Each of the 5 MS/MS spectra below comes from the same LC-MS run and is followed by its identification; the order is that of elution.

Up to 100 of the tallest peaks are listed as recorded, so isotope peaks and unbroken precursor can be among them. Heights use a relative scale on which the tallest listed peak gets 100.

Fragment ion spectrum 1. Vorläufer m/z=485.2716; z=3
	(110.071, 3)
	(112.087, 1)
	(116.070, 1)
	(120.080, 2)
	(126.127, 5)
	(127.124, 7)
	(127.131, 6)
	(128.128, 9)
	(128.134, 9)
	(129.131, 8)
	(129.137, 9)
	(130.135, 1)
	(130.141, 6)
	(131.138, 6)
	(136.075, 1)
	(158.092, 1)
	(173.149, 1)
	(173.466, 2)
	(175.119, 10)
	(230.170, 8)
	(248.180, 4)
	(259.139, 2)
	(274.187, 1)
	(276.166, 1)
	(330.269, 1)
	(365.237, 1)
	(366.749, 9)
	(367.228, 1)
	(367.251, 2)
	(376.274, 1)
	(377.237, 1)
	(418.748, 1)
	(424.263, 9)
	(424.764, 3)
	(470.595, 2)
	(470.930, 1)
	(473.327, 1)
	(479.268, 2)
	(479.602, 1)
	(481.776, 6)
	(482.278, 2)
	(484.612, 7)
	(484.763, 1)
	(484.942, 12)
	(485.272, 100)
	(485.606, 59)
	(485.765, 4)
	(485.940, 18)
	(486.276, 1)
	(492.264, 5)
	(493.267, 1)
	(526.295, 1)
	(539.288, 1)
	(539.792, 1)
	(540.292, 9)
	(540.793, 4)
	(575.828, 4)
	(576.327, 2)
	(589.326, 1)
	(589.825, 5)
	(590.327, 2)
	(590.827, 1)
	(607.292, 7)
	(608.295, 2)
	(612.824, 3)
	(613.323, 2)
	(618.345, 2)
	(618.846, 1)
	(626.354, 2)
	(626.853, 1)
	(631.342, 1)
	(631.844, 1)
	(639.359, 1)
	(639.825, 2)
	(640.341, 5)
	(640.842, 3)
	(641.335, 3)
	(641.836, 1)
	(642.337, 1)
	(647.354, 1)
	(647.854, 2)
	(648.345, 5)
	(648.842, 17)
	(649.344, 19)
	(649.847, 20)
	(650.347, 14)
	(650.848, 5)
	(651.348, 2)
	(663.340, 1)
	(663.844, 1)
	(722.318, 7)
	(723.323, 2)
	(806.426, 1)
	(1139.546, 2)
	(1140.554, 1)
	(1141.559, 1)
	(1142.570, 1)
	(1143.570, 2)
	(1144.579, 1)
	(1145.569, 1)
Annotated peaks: 175.119: y1 +R, 276.166: y2 +T, 366.749: y4^2 +K[TMT6plex]V, 424.263: y5^2 +D, 481.776: y6^2 +D, 539.288: y7^2 +D, 377.237: b1 +[TMT6plex]-F, 492.264: b2 +D, 607.292: b3 +D, 722.318: b4 +D, 540.292: b5^2 +K[TMT6plex], 589.825: b6^2 +V, 158.092: y1-NH3, 259.139: y2-NH3, 631.342: b7-H2O^2, 479.268: parent-H2O^3, 485.272: parent^3, 112.087: imm(R-NH3), 120.080: imm(F), 230.170: whole tag, 126.127: tag reporter, 127.124: tag reporter, 127.131: tag reporter, 128.128: tag reporter, 128.134: tag reporter, 129.131: tag reporter, 129.137: tag reporter, 130.135: tag reporter, 130.141: tag reporter, 131.138: tag reporter, 367.251: y4^2 13C, 424.764: y5^2 13C, 479.602: parent-H2O^3 13C, 482.278: y6^2 13C, 485.606: parent^3 13C, 485.940: parent^3 13C2, 486.276: parent^3 13C3, 493.267: b2 13C, 539.792: y7^2 13C, 540.793: b5^2 13C, 590.327: b6^2 13C, 590.827: b6^2 13C2, 608.295: b3 13C, 631.844: b7-H2O^2 13C, 723.323: b4 13C
Potential peptides:
1) [TMT6plex]-FDDDK[TMT6plex]VTR (99%)
Modified residues: a TMT 6/10/11-plex tag on the N-terminus and a TMT 6/10/11-plex tag on K5

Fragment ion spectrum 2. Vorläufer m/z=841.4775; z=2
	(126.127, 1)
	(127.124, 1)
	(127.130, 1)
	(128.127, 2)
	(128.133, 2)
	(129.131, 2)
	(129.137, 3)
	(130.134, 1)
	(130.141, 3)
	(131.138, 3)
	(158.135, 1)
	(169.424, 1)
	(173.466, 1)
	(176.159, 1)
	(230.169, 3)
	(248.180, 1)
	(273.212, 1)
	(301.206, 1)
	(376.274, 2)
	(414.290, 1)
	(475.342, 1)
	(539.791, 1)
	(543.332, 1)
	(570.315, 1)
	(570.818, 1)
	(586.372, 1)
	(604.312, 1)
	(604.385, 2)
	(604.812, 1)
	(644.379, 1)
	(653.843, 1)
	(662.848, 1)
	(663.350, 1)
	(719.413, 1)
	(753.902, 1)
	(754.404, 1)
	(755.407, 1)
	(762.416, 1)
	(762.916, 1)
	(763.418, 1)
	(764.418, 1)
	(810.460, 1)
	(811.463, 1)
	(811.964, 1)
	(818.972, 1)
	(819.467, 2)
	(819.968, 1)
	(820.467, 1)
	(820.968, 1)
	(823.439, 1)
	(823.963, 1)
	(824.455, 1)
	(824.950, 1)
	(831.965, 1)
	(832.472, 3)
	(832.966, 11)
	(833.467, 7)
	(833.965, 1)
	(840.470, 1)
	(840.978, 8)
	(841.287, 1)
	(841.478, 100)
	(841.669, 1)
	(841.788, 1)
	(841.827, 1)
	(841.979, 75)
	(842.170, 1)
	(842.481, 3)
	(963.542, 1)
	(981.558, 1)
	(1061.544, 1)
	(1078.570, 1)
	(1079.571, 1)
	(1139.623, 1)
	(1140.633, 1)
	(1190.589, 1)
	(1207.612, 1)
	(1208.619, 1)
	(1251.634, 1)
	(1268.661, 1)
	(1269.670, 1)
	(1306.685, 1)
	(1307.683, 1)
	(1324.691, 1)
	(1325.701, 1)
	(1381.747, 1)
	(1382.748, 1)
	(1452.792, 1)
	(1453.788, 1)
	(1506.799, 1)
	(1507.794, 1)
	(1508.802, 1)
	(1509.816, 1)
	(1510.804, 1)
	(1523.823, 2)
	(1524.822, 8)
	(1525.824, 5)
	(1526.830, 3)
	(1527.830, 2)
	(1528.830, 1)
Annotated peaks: 376.274: y1 +K[TMT6plex], 475.342: y2 +V, 604.385: y3 +E, 719.413: y4 +D, 1139.623: y7 +TYR, 570.315: y7^2, 1268.661: y8 +E, 1381.747: y9 +I, 301.206: b1 +[TMT6plex]-A, 414.290: b2 +I, 543.332: b3 +E, 644.379: b4 +T, 963.542: b6 +YR, 1078.570: b7 +D, 539.791: b7^2, 1207.612: b8 +E, 604.312: b8^2, 1306.685: b9 +V, 653.843: b9^2, 586.372: y3-H2O, 1251.634: y8-NH3, 1061.544: b7-NH3, 1190.589: b8-NH3, 273.212: a1, 832.472: parent-H2O^2, 832.966: parent-NH3^2, 841.478: parent^2, 230.169: whole tag, 126.127: tag reporter, 127.124: tag reporter, 127.130: tag reporter, 128.127: tag reporter, 128.133: tag reporter, 129.131: tag reporter, 129.137: tag reporter, 130.134: tag reporter, 130.141: tag reporter, 131.138: tag reporter, 570.818: y7^2 13C, 604.812: b8^2 13C, 833.467: parent-NH3^2 13C, 833.965: parent-NH3^2 13C2, 1079.571: b7 13C, 1140.633: y7 13C, 1208.619: b8 13C, 1269.670: y8 13C, 1307.683: b9 13C, 1382.748: y9 13C
Potential peptides:
1) [TMT6plex]-AIETYRDEVK[TMT6plex] (99%)
Modified residues: a TMT 6/10/11-plex tag on the N-terminus and a TMT 6/10/11-plex tag on K10

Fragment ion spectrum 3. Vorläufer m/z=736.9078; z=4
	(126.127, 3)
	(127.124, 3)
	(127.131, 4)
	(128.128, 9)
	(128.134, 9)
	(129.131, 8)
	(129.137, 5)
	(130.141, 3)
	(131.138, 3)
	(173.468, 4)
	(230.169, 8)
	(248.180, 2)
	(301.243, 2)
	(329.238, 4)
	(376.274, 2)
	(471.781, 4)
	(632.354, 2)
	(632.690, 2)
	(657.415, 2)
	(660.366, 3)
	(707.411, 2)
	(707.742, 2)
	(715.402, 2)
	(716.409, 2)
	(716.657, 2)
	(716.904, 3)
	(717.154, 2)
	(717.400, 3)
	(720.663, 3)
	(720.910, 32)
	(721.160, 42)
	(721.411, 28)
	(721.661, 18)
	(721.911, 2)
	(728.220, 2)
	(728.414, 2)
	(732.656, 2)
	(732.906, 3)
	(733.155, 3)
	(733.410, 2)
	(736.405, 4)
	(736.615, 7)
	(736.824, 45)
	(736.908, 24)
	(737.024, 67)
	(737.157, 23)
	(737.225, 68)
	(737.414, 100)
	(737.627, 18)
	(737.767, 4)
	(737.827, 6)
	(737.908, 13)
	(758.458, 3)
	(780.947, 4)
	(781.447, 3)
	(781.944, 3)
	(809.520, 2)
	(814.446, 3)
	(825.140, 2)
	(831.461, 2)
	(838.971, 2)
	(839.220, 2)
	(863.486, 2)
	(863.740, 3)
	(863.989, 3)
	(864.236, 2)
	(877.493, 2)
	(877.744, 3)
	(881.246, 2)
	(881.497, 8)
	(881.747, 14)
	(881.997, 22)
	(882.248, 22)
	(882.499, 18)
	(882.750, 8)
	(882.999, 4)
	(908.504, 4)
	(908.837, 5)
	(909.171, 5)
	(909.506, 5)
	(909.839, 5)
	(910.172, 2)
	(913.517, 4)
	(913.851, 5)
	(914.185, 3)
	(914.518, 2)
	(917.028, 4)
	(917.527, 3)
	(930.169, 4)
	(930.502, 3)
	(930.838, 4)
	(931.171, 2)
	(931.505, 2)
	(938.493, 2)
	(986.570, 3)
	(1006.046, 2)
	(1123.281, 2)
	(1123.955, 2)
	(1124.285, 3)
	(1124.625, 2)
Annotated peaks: 329.238: b1 +[TMT6plex]-V, 657.415: b4 +ITN, 758.458: b5 +T, 986.570: b7 +LD, 938.493: b12^2, 809.520: y5-CH4SO, 301.243: a1, 720.910: parent-CH4SO^4, 732.656: parent-NH3^4, 736.908: parent^4, 230.169: whole tag, 126.127: tag reporter, 127.124: tag reporter, 127.131: tag reporter, 128.128: tag reporter, 128.134: tag reporter, 129.131: tag reporter, 129.137: tag reporter, 130.141: tag reporter, 131.138: tag reporter, 721.160: parent-CH4SO^4 13C, 721.411: parent-CH4SO^4 13C2, 721.661: parent-CH4SO^4 13C3, 732.906: parent-NH3^4 13C, 733.155: parent-NH3^4 13C2, 733.410: parent-NH3^4 13C3, 737.157: parent^4 13C
Potential peptides:
1) [TMT6plex]-VITNTLDENEC[Carbamidomethyl]K[TMT6plex]PVPPM[Oxidation]K[TMT6plex]R (90%)
Modified residues: a TMT 6/10/11-plex tag on the N-terminus, carbamidomethylation on C11, a TMT 6/10/11-plex tag on K12, oxidation on M17 and a TMT 6/10/11-plex tag on K18

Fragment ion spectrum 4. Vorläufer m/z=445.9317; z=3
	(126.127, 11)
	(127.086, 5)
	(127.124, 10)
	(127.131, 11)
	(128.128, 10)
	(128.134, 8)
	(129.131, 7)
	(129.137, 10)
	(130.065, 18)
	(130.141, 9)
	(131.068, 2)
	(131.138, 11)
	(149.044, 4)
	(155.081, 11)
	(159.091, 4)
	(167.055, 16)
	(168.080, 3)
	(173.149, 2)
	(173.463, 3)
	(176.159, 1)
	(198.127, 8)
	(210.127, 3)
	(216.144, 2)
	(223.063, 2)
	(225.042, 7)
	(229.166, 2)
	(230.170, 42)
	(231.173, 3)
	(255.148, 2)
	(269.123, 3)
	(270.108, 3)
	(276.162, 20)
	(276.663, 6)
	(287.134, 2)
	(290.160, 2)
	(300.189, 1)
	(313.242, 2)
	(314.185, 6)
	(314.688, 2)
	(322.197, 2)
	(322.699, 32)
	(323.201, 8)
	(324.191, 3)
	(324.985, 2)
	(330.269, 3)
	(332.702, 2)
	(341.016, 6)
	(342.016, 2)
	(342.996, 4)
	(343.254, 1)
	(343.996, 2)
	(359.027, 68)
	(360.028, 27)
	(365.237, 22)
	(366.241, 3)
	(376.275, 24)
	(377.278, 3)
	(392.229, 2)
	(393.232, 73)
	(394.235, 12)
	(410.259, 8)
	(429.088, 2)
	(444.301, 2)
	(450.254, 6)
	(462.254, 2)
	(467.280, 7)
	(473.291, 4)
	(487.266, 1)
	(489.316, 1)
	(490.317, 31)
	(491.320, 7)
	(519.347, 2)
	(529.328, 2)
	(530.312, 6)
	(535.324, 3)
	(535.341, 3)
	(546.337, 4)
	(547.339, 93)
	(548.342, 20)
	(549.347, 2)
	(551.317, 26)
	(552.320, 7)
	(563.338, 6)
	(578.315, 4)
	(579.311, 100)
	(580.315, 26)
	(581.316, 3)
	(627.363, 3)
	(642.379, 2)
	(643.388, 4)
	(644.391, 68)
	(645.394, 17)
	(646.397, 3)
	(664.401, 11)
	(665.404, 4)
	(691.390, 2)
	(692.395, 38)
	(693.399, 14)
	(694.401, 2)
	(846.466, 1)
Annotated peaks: 376.275: y1 +K[TMT6plex], 490.317: y2 +N, 547.339: y3 +G, 644.391: y4 +P, 322.699: y4^2, 393.232: b1 +[TMT6plex]-Y, 579.311: b2 +W, 692.395: b3 +L, 846.466: b5 +PG, 473.291: y2-NH3, 529.328: y3-H2O, 530.312: y3-NH3, 627.363: y4-NH3, 314.185: y4-NH3^2, 365.237: a1, 551.317: a2, 664.401: a3, 127.086: int. PG-CO, 155.081: int. PG, 269.123: int. PGN, 159.091: imm(W), 230.170: whole tag, 126.127: tag reporter, 127.124: tag reporter, 127.131: tag reporter, 128.128: tag reporter, 128.134: tag reporter, 129.131: tag reporter, 129.137: tag reporter, 130.141: tag reporter, 131.138: tag reporter, 231.173: whole tag 13C, 314.688: y4-NH3^2 13C, 323.201: y4^2 13C, 366.241: a1 13C, 377.278: y1 13C, 394.235: b1 13C, 491.320: y2 13C, 548.342: y3 13C, 549.347: y3 13C2, 552.320: a2 13C, 580.315: b2 13C, 581.316: b2 13C2, 645.394: y4 13C, 646.397: y4 13C2, 665.404: a3 13C, 693.399: b3 13C, 694.401: b3 13C2
Potential peptides:
1) [TMT6plex]-YWLPGNK[TMT6plex] (99%)
Modified residues: a TMT 6/10/11-plex tag on the N-terminus and a TMT 6/10/11-plex tag on K7

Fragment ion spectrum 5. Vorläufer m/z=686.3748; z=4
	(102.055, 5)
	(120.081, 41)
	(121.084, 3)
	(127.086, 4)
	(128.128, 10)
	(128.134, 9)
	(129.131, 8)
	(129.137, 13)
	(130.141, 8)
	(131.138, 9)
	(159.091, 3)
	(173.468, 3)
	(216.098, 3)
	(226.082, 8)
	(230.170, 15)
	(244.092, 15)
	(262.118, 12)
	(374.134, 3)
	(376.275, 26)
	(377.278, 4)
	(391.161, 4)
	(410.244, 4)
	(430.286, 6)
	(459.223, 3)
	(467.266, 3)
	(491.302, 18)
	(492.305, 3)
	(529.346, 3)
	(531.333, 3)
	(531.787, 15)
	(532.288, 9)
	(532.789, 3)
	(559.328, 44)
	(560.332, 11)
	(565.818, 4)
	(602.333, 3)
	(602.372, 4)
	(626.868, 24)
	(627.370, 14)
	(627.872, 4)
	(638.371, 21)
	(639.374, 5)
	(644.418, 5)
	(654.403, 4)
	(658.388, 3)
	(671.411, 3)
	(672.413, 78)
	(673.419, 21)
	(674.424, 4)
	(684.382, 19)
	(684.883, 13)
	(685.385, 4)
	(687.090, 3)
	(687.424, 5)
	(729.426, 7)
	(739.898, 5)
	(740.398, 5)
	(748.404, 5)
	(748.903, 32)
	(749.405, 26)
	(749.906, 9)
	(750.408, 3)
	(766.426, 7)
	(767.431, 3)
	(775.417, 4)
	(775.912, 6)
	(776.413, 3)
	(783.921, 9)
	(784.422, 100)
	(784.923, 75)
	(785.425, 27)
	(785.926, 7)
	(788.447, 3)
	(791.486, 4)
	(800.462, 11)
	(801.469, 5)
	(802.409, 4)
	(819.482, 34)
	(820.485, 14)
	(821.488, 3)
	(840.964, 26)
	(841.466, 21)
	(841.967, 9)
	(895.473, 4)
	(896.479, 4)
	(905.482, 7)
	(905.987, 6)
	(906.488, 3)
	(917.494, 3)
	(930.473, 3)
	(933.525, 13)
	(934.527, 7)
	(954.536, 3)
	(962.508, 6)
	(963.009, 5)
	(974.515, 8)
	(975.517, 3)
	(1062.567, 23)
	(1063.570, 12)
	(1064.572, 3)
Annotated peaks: 376.275: y1 +K[TMT6plex], 491.302: y2 +D, 638.371: y3 +F, 766.426: y4 +Q, 895.473: y5 +E, 626.868: y6^2 +K[TMT6plex], 684.382: y7^2 +D, 748.903: y8^2 +E, 784.422: y9^2 +A, 840.964: y10^2 +I, 905.482: y11^2 +E, 962.508: y12^2 +N, 430.286: b2 +[TMT6plex]-SL, 559.328: b3 +E, 672.413: b4 +L, 819.482: b5 +F, 933.525: b6 +N, 1062.567: b7 +E, 739.898: y8-H2O^2, 775.417: y9-H2O^2, 775.912: y9-NH3^2, 896.479: y11-H2O^2, 654.403: b4-H2O, 531.333: a3, 644.418: a4, 791.486: a5, 216.098: int. NE-CO, 226.082: int. NE-H2O, 244.092: int. NE, 262.118: int. FN, 391.161: int. FNE, 602.333: int. EDK[TMT6plex], 102.055: imm(E), 120.081: imm(F), 230.170: whole tag, 128.128: tag reporter, 128.134: tag reporter, 129.131: tag reporter, 129.137: tag reporter, 130.141: tag reporter, 131.138: tag reporter, 121.084: imm(F) 13C, 377.278: y1 13C, 492.305: y2 13C, 560.332: b3 13C, 627.370: y6^2 13C, 627.872: y6^2 13C2, 639.374: y3 13C, 673.419: b4 13C, 674.424: b4 13C2, 684.883: y7^2 13C, 685.385: y7^2 13C2, 740.398: y8-H2O^2 13C, 749.405: y8^2 13C, 749.906: y8^2 13C2, 750.408: y8^2 13C3, 767.431: y4 13C, 776.413: y9-NH3^2 13C, 784.923: y9^2 13C, 785.425: y9^2 13C2, 785.926: y9^2 13C3, 820.485: b5 13C, 821.488: b5 13C2, 841.466: y10^2 13C, 841.967: y10^2 13C2, 905.987: y11^2 13C, 906.488: y11^2 13C2, 934.527: b6 13C, 963.009: y12^2 13C, 1063.570: b7 13C, 1064.572: b7 13C2
Potential peptides:
1) [TMT6plex]-SLELFNEIAEDK[TMT6plex]EQFDK[TMT6plex] (99%)
Modified residues: a TMT 6/10/11-plex tag on the N-terminus, a TMT 6/10/11-plex tag on K12 and a TMT 6/10/11-plex tag on K17

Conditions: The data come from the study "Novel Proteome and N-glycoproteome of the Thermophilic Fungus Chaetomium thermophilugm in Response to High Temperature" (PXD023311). The sample was obtained from Thermochaetoides thermophila. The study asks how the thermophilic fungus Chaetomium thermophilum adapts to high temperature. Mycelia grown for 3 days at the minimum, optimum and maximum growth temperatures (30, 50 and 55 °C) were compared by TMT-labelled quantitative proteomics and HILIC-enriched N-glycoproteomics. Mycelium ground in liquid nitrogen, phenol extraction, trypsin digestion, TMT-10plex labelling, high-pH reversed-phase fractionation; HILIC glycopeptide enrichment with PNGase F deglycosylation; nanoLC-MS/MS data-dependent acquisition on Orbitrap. Experimental condition: strain: CGMCC 3.17990; material: mycelium; medium: CCM medium; time: 3 days growth; temperature: 30, 50 and 55 °C mixed in one TMT set; fraction: 11. The protein sample was treated with trypsin for digestion. Instrument and fragmentation method: Q Exactive Plus, HCD.